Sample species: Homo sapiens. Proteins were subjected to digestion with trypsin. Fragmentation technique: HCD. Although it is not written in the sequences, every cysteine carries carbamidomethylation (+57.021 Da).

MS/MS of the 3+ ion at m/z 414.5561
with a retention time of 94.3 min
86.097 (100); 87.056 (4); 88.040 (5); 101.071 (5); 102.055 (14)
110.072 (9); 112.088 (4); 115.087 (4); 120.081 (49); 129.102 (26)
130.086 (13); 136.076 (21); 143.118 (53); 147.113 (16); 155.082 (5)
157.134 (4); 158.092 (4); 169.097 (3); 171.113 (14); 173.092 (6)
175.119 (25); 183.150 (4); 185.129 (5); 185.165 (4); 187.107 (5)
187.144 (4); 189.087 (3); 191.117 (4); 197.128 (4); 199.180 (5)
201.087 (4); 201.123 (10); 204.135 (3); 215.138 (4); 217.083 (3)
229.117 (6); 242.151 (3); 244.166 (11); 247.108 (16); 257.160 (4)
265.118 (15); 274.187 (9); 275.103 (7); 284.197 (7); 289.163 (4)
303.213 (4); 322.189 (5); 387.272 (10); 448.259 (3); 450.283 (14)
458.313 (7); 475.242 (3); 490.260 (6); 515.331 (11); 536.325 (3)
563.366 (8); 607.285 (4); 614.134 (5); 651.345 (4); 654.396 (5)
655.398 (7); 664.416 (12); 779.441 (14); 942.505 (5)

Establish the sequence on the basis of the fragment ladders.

Precursor m/z = 414.5561, charge = 3+, neutral mass = 1240.646 Da.

From a start of water plus a proton (19.018), the y ions read from the C-terminal end:
y1 147.113: +128.095 = K
y2 303.213: +156.100 = R
y3 450.283: +147.070 = F
y4 563.366: +113.083 = L/I
y5 664.416: +101.050 = T
y6 779.441: +115.025 = D
y7 942.505: +163.064 = Y
From the last y ion to the whole peptide (MH+): 299.15 = a gap consistent with L/I + W

These singly charged ions give only part of the sequence: (299.15 Da)YDTLFRK. L stands for leucine or isoleucine, which have the same mass.

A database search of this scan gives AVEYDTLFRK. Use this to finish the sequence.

The gap of 299.15 is AVE, calculated 299.148.
Whole peptide: calculated 1240.645 Da, measured 1240.646.

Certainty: 99%
Marked peaks:
y1+: 147.113
y2+: 303.213
y3+: 450.283
y4+: 563.366
y5+: 664.416
y6+: 779.441
y7+: 942.505
b2+: 171.113
y1-H2O+: 129.102
y1-NH3+: 130.086
a2+: 143.118
int. TL-CO: 187.144
int. DT-CO: 189.087
int. TL-H2O: 197.128
int. VE-CO: 201.123
int. TL: 215.138
int. DT: 217.083
int. VE: 229.117
Imm-L/I: 86.097
Imm-D: 88.040
Imm-E: 102.055
Imm-R-NH3: 112.088
Imm-F: 120.081
Imm-Y: 136.076